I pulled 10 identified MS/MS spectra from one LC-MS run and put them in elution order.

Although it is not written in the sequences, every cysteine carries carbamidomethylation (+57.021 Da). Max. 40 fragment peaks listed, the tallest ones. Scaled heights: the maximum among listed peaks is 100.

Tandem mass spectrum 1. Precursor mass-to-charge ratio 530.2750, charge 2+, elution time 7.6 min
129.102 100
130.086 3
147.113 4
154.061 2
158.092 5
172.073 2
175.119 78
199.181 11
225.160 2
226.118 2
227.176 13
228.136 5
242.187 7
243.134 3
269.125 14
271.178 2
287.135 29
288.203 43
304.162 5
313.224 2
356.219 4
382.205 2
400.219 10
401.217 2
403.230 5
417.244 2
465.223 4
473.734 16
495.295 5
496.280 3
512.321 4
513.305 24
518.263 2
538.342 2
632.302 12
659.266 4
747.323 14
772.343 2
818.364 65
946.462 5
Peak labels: 175.119 [y1 +R], 288.203 [y2 +L], 403.230 [y3 +D], 518.263 [y4 +D], 632.302 [y5 +N], 747.323 [y6 +D], 818.364 [y7 +A], 946.462 [y8 +K], 473.734 [y8^2+], 242.187 [b2 +LK], 313.224 [b3 +A], 772.343 [b7], 158.092 [y1-NH3], 271.178 [y2-NH3], 465.223 [y8-NH3^2+], 225.160 [b2-NH3]
Possible identities: {"LKADNDDLR": "secure"}
Modifications: none
Bond coverage: 8 of 8
Order not shown by the fragments: none

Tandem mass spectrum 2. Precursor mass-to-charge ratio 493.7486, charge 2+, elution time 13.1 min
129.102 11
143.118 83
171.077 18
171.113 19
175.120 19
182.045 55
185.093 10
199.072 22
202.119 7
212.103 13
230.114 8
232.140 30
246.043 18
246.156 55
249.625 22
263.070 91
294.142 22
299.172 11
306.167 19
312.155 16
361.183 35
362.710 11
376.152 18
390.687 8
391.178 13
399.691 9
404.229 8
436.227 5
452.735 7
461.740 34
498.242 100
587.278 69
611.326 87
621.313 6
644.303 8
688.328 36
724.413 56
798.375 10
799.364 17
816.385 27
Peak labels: 175.120 [y1 +R], 246.156 [y2 +A], 361.183 [y3 +D], 587.278 [y5 +PE], 294.142 [y5^2+], 688.328 [y6 +T], 816.385 [y7 +Q], 171.113 [b2 +GI], 299.172 [b3 +Q], 798.375 [y7-H2O], 799.364 [y7-NH3], 399.691 [y7-H2O^2+], 143.118 [a2]
Possible identities: {"GIQTPEDAR": "secure"}
Modifications: none
Bond coverage: 6 of 8
Order not shown by the fragments: G1-I2, P5-E6

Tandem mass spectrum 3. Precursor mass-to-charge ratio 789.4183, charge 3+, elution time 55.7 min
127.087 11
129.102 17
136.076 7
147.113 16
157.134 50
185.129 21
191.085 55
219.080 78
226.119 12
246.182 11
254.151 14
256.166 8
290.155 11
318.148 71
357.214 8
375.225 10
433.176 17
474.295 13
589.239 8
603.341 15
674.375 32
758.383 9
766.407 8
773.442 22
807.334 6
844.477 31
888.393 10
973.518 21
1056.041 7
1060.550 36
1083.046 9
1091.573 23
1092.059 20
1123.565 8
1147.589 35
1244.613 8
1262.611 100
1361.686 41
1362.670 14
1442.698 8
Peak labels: 147.113 [y1 +K], 603.341 [y5], 766.407 [y6 +Y], 1123.565 [y9 +DEL], 1056.041 [y18^2+], 185.129 [b2 +AI], 256.166 [b3 +A], 129.102 [y1-H2O], 1083.046 [y19-NH3^2+], 157.134 [a2], 136.076 [imm(Y)]
Possible identities: {"AIAAGDRPYVTKDELYQNLTK": "probable"}
Modifications: none
Bond coverage: 6 of 20
Order not shown by the fragments: A1-I2, A4-K12, D13-L15, Q17-T20

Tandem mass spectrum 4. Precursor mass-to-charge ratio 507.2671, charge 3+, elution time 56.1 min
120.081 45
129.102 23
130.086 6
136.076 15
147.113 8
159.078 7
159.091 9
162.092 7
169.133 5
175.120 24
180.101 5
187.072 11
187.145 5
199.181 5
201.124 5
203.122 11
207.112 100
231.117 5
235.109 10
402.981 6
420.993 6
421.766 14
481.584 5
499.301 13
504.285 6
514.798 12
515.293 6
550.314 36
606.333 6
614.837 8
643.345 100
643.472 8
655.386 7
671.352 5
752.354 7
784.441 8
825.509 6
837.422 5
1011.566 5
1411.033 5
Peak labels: 175.120 [y1 +R], 421.766 [y7^2+], 514.798 [y9^2+ +GE], 550.314 [y10^2+ +A], 614.837 [y11^2+ +E], 643.345 [y12^2+ +G], 235.109 [b2 +SF], 655.386 [y5-NH3], 1011.566 [y9-NH3], 207.112 [a2], 159.078 [internal-GE-CO], 187.072 [internal-GE], 120.081 [imm(F)]
Possible identities: {"SFGEAGEGLVELRR": "probable"}
Modifications: none
Bond coverage: 6 of 13
Order not shown by the fragments: S1-F2, G6-E7, G8-R13

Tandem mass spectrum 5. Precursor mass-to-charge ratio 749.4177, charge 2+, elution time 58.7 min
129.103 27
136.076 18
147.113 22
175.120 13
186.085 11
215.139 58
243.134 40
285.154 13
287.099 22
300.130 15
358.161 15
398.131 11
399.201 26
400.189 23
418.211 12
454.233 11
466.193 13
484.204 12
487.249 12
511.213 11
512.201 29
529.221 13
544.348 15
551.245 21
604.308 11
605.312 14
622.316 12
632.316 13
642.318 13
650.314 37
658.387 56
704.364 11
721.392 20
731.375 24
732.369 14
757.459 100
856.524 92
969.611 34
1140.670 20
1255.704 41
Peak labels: 147.113 [y1 +K], 544.348 [y5], 658.387 [y6 +N], 757.459 [y7 +V], 856.524 [y8 +V], 969.611 [y9 +L], 1140.670 [y11 +GN], 1255.704 [y12 +D], 243.134 [b2 +IE], 358.161 [b3 +D], 529.221 [b5 +GN], 642.318 [b6 +L], 129.103 [y1-H2O], 511.213 [b5-H2O], 512.201 [b5-NH3], 215.139 [a2], 285.154 [internal-GNL], 287.099 [internal-DGN], 300.130 [internal-NGQ], 399.201 [internal-VNGQ]
Possible identities: {"IEDGNLVVNGQVIK": "secure"}
Modifications: none
Bond coverage: 8 of 13
Protein match: Glyceraldehyde-3-phosphate dehydrogenase (GAPDH, A0A4Y5WRP7)
Order not shown by the fragments: I1-E2, G4-N5, G10-I13

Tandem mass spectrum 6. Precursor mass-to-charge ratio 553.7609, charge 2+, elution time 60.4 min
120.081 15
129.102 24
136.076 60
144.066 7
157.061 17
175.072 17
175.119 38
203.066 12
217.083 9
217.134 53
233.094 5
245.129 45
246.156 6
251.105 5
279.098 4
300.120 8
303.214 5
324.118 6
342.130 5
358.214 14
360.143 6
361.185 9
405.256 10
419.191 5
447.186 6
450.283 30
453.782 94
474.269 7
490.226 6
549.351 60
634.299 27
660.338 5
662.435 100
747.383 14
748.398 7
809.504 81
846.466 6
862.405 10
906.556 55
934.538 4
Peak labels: 175.119 [y1 +R], 361.185 [y3 +GE], 474.269 [y4 +I], 634.299 [y5 +C], 747.383 [y6 +I], 862.405 [y7 +D], 144.066 [b1 +[Acetyl]-T], 360.143 [b3 +TD], 342.130 [b3-H2O]
Possible identities: {"[Acetyl]-TTDICIGER": "probable"}
Modifications: acetylation on the N-terminus
Bond coverage: 7 of 8
Order not shown by the fragments: G7-E8

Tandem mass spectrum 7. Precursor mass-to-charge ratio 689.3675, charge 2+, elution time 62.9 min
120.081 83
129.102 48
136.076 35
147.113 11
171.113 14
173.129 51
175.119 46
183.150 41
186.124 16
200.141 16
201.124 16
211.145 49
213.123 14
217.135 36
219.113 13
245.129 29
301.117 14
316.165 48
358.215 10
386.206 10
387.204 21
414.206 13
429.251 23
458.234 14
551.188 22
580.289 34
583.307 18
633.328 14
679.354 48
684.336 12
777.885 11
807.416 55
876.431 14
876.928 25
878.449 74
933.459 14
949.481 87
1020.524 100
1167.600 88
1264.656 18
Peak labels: 175.119 [y1 +R], 580.289 [y5], 679.354 [y6 +V], 807.416 [y7 +Q], 878.449 [y8 +A], 949.481 [y9 +A], 1020.524 [y10 +A], 1167.600 [y11 +F], 1264.656 [y12 +P], 211.145 [b2 +LP], 358.215 [b3 +F], 429.251 [b4 +A], 183.150 [a2], 217.135 [internal-PF-CO], 219.113 [internal-FA], 245.129 [internal-PF], 316.165 [internal-PFA], 387.204 [internal-PFAA], 120.081 [imm(F)], 136.076 [imm(Y)]
Possible identities: {"LPFAAAQVGNAYR": "secure"}
Modifications: none
Bond coverage: 9 of 12
Order not shown by the fragments: G9-Y12

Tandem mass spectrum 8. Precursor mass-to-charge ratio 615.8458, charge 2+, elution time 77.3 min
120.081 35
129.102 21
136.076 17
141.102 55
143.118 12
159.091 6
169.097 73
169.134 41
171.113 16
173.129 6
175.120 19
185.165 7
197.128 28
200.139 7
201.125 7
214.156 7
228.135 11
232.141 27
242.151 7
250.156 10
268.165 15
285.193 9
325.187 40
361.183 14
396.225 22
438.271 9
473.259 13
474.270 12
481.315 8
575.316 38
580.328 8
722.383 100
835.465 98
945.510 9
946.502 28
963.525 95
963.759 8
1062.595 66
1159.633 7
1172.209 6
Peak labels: 175.120 [y1 +R], 232.141 [y2 +G], 361.183 [y3 +E], 474.270 [y4 +L], 575.316 [y5 +T], 722.383 [y6 +F], 835.465 [y7 +L], 963.525 [y8 +Q], 1062.595 [y9 +V], 580.328 [y10^2+ +P], 169.097 [b2 +AP], 268.165 [b3 +V], 396.225 [b4 +Q], 945.510 [y8-H2O], 946.502 [y8-NH3], 473.259 [y8-H2O^2+], 250.156 [b3-H2O], 141.102 [a2], 169.134 [internal-PV-CO], 197.128 [internal-PV], 200.139 [internal-VQ-CO], 214.156 [internal-QL-CO], 228.135 [internal-VQ], 242.151 [internal-QL], 325.187 [internal-PVQ], 438.271 [internal-PVQL], 120.081 [imm(F)]
Possible identities: {"APVQLFTLEGR": "secure"}
Modifications: none
Bond coverage: 10 of 10
Order not shown by the fragments: none

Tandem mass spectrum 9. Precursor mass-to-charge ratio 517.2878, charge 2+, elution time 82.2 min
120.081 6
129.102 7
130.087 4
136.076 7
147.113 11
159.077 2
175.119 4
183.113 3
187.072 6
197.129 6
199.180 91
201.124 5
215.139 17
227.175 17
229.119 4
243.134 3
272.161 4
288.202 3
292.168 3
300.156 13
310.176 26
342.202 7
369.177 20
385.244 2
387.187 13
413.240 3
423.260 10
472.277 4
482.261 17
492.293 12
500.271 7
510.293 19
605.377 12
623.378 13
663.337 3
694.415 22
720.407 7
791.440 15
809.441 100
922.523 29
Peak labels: 175.119 [y1 +R], 288.202 [y2 +I], 492.293 [y4 +GF], 605.377 [y5 +L], 720.407 [y6 +D], 791.440 [y7 +A], 243.134 [b2 +EL], 215.139 [a2], 120.081 [imm(F)]
Possible identities: {"ELADLGFIR": "probable"}
Modifications: none
Bond coverage: 6 of 8
Order not shown by the fragments: E1-L2, G6-F7

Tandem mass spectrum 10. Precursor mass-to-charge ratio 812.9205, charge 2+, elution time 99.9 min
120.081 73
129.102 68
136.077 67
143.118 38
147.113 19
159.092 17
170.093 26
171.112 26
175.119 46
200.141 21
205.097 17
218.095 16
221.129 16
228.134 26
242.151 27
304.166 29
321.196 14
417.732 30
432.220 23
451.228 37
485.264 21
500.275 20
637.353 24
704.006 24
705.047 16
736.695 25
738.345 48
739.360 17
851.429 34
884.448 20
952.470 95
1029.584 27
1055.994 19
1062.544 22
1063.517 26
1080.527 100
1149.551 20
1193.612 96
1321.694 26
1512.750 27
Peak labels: 175.119 [y1 +R], 451.228 [y3 +FE], 738.345 [y6 +ATD], 851.429 [y7 +I], 952.470 [y8 +T], 1080.527 [y9 +Q], 1193.612 [y10 +L], 205.097 [b2 +FG], 304.166 [b3 +V], 432.220 [b4 +Q], 1321.694 [b12], 1063.517 [y9-NH3], 200.141 [internal-VQ-CO], 228.134 [internal-VQ], 242.151 [internal-QL], 120.081 [imm(F)]
Possible identities: {"FGVQLQTIATDFER": "secure"}
Modifications: none
Bond coverage: 10 of 13
Order not shown by the fragments: F1-G2, A9-D11

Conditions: Protease used: trypsin. Data were collected on Q Exactive HF.